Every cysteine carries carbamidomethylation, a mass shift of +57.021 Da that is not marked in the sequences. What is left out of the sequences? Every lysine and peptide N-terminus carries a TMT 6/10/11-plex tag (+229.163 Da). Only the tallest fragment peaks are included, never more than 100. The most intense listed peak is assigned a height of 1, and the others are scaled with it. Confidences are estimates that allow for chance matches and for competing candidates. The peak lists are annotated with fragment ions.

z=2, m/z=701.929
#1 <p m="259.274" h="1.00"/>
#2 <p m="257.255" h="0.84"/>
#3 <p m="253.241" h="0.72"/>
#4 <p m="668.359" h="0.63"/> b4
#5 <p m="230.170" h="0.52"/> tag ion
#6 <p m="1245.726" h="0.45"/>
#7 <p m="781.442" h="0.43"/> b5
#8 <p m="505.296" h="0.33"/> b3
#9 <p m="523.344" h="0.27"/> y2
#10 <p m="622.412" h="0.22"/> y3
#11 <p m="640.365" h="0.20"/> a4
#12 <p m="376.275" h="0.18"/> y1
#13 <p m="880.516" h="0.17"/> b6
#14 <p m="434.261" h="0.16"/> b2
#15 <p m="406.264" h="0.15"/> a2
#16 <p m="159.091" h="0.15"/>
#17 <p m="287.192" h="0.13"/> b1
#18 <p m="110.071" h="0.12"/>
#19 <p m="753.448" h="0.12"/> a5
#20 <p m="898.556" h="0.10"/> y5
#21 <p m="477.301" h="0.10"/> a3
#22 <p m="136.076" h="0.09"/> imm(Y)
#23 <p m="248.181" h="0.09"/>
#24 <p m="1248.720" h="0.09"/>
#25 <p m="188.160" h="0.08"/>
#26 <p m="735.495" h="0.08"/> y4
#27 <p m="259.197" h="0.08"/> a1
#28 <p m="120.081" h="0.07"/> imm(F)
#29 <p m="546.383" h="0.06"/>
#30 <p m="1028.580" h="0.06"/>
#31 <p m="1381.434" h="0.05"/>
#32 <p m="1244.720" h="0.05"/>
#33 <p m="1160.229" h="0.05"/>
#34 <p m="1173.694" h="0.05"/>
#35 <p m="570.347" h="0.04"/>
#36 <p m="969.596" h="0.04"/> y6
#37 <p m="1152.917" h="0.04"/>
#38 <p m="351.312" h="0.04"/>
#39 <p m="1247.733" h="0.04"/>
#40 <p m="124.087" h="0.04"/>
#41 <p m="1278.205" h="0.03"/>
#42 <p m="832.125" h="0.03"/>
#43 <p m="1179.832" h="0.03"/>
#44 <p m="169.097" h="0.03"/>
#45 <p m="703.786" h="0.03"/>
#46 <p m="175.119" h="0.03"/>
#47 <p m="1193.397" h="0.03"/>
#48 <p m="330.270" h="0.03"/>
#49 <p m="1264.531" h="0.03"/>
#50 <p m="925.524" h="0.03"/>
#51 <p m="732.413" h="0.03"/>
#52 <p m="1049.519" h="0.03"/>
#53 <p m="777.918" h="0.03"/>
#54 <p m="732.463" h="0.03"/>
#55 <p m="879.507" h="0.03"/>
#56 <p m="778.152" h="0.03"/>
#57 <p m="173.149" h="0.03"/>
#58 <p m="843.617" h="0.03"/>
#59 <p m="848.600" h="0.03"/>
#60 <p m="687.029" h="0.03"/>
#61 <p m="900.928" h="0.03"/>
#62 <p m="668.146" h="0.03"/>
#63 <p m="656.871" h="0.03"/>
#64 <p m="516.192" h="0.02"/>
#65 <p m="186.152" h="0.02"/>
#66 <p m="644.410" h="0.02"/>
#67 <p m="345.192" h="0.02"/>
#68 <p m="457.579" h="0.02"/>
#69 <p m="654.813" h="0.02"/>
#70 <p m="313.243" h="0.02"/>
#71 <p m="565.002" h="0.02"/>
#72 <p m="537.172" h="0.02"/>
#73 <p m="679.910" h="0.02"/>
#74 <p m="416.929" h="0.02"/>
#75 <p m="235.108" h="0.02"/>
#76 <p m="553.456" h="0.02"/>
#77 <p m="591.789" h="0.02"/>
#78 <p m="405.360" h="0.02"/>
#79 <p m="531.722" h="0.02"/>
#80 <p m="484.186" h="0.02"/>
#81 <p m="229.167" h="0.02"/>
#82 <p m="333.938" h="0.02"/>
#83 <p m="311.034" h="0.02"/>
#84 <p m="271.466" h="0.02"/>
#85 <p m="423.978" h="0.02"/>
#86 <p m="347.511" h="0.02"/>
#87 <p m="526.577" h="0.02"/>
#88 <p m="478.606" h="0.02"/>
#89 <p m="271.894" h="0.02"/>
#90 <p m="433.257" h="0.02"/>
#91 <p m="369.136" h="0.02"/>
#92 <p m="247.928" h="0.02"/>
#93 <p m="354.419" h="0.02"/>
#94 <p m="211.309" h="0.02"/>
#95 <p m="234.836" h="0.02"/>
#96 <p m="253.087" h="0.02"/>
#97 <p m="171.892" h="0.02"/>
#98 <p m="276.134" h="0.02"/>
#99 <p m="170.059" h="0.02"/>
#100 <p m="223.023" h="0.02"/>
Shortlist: {"GFAYIVFK": 0.99}
Formula: C65[13C]8H109N11[15N]2O14
Intensity explained: 43%
Protein's organism: Mytilus galloprovincialis

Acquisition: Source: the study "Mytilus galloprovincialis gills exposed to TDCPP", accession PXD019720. The sample was taken from Mytilus galloprovincialis. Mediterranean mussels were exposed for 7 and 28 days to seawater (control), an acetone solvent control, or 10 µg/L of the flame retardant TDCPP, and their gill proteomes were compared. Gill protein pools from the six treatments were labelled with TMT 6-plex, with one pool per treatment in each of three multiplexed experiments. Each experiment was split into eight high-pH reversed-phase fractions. Conditions of this sample: run type: fraction series; material: gills; mixed conditions: control, solvent control (acetone) and TDCPP 10 µg/L at 7 and 28 days; extract: high pH reversed-phase peptide fraction; fraction: fraction 8. The digesting enzyme was trypsin. For these measurements the instrument was LTQ Orbitrap Elite.